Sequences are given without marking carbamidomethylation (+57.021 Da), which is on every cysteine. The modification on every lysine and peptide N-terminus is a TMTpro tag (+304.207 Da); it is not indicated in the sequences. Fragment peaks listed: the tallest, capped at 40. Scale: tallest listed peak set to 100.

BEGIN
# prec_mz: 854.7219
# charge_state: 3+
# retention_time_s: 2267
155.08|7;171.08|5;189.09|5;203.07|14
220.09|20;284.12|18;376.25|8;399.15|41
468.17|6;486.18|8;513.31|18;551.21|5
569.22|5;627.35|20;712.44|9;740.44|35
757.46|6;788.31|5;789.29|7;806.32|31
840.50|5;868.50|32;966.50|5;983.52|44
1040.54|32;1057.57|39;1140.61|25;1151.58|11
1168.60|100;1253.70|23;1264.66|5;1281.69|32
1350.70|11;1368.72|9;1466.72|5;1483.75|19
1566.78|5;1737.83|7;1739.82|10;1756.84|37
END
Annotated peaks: 220.09 (y(2) +SN), 806.32 (y(8)), 376.25 (b(1) +A), 513.31 (b(2) +H), 627.35 (b(3) +N), 740.44 (b(4) +L), 868.50 (b(5) +Q), 983.52 (b(6) +D), 1040.54 (b(7) +G), 1168.60 (b(8) +Q), 1281.69 (b(9) +I), 1368.72 (b(10) +S), 1483.75 (b(11) +D), 1756.84 (b(14) +TGD), 203.07 (y(2)-17), 788.31 (y(8)-18), 789.29 (y(8)-17), 966.50 (b(6)-17), 1151.58 (b(8)-17), 1264.66 (b(9)-17), 1350.70 (b(10)-18), 1466.72 (b(11)-17), 1566.78 (b(12)-18), 1739.82 (b(14)-17), 712.44 (a(4)), 840.50 (a(5)), 1140.61 (a(8)), 1253.70 (a(9)), 155.08 (int(PG)), 171.08 (int(ST-18)), 189.09 (int(ST)), 284.12 (int(PGE)), 399.15 (int(DPGE)), 486.18 (int(PGEDS))
Rank 1: AHNLQDGQISDTGDPGEDSTSN [near certain]
Theoretical neutral mass: 2561.1438 Da; Mass error: +0.0 ppm; Intensity explained: 91%; Cleavages seen: 13 of 21; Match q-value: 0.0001; Source protein: Kinesin-like protein KIF21A (Kif21a, D3ZCG2); Order not fixed by the main ion series: T12-D14, P15-T20, S21-N22

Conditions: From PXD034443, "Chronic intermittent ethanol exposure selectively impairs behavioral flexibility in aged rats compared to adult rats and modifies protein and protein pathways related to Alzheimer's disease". Species sampled: Rattus norvegicus. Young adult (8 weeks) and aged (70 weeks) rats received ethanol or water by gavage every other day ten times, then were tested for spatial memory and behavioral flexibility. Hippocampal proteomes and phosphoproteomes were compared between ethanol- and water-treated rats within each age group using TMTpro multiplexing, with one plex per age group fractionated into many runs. Sample details: material: hippocampus; time: aged (70 weeks old at start); tmt mix: ethanol gavage and water gavage rats; fraction: 3. Digestion was done with trypsin. Source instrument: Q Exactive HF.